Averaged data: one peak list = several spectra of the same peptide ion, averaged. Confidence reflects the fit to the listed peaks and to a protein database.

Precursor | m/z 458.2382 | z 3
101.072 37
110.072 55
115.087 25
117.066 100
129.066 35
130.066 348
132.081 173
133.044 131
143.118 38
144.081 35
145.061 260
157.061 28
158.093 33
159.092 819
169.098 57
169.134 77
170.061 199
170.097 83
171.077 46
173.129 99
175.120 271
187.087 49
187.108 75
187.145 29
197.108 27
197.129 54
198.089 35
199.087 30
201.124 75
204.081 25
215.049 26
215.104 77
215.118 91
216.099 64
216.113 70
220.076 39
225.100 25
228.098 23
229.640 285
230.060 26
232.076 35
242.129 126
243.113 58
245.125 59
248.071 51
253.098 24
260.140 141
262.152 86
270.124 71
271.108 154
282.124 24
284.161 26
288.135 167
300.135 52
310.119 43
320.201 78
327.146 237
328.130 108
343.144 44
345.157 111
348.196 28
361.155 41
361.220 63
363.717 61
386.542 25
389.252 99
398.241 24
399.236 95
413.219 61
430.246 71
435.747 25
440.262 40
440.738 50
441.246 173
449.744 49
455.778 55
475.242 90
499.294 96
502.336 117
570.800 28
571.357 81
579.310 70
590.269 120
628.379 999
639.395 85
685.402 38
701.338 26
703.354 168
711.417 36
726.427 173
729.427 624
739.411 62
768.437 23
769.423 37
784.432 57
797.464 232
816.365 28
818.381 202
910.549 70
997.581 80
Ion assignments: Imm-H 110.072 | a2 117.066 | Imm-C(cam) 133.044 | b2 145.061 | y1-NH3 158.093 | y1 175.120 | b3-H2O 198.089 | b3 216.099 | y5²⁺ 320.201 | int C[+57.0215]SL-H2O 343.144 | int C[+57.0215]SL 361.155 | y6²⁺ 363.717 | y10³⁺ 386.542 | y3 389.252 | y7²⁺ 399.236 | y8²⁺ 455.778 | y9²⁺ 499.294 | y4 502.336 | y10-NH3²⁺ 570.800 | y10²⁺ 579.310 | y5 639.395 | y6 726.427 | y7 797.464 | y8 910.549 | y9 997.581
Sequences that fit:
#1 SGAC[+57.0215]SLASHITLR - 0.99
Calculated mass: 1371.6929 Da
Share of listed intensity explained: 23%
Residues whose order the peaks leave open: S1-G2, T11-L12

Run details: Taxon: Escherichia coli. Fragmentation technique: HCD.